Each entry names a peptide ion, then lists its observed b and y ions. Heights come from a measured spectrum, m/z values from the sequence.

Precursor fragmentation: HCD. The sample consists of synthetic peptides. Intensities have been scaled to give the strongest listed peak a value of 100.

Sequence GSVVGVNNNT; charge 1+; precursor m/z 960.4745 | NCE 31
m/z 234.108 (I 37) "y2";
m/z 244.129 (I 68) "b3";
m/z 343.198 (I 37) "b4";
m/z 348.151 (I 21) "y3";
m/z 400.219 (I 100) "b5";
m/z 462.194 (I 66) "y4";
m/z 717.353 (I 39) "y7"

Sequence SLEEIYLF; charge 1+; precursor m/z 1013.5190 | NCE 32
m/z 201.123 (I 42) "b2";
m/z 279.170 (I 5) "y2";
m/z 330.166 (I 46) "b3";
m/z 459.209 (I 100) "b4";
m/z 572.293 (I 27) "b5";
m/z 735.356 (I 14) "b6";
m/z 848.440 (I 4) "b7"

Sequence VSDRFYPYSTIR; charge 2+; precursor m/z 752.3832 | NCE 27
m/z 175.119 (I 37) "y1";
m/z 458.236 (I 15) "b4";
m/z 476.283 (I 3) "y4";
m/z 601.819 (I 100) "y9++";
m/z 605.304 (I 3) "b5";
m/z 659.333 (I 13) "y10++";
m/z 702.849 (I 4) "y11++";
m/z 736.399 (I 44) "y6";
m/z 768.367 (I 23) "b6";
m/z 899.462 (I 20) "y7";
m/z 1028.484 (I 6) "b8";
m/z 1046.531 (I 22) "y8";
m/z 1115.516 (I 6) "b9";
m/z 1216.563 (I 11) "b10";
m/z 1329.647 (I 17) "b11"